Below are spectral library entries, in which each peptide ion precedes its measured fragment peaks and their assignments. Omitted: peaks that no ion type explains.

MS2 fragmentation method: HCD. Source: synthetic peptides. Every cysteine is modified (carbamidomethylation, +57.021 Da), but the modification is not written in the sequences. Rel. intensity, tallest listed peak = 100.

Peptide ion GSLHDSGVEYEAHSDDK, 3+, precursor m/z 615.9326
x=136.075 y=6.5 = Imm-Y,
x=147.111 y=6.0 = y1+,
x=240.131 y=3.7 = b3-H2O+,
x=262.139 y=53.8 = y2+,
x=395.202 y=7.7 = b4+,
x=441.699 y=5.8 = b9++,
x=464.197 y=6.8 = y4+,
x=482.703 y=7.9 = y8++,
x=523.232 y=3.4 = b10++,
x=530.217 y=19.5 = y14+++,
x=547.227 y=5.6 = y9++,
x=567.912 y=13.5 = y15+++,
x=587.751 y=10.0 = b11++,
x=597.259 y=6.7 = b6+,
x=601.253 y=13.6 = y5+,
x=609.929 y=77.3 = parent-H2O+++,
x=668.786 y=7.2 = y12++,
x=672.290 y=13.1 = y6+,
x=691.805 y=5.8 = b13++,
x=726.299 y=23.2 = y13++,
x=753.351 y=9.5 = b8+,
x=783.821 y=5.7 = b15-H2O++,
x=792.830 y=100.0 = b15++,
x=794.825 y=23.9 = y14++,
x=801.339 y=9.9 = y7+,
x=850.344 y=16.4 = b16++,
x=851.371 y=3.5 = y15++,
x=882.389 y=17.2 = b9+,
x=964.395 y=7.6 = y8+,
x=1045.468 y=4.6 = b10+,
x=1245.540 y=3.9 = b12+
Estimated probability: 0.99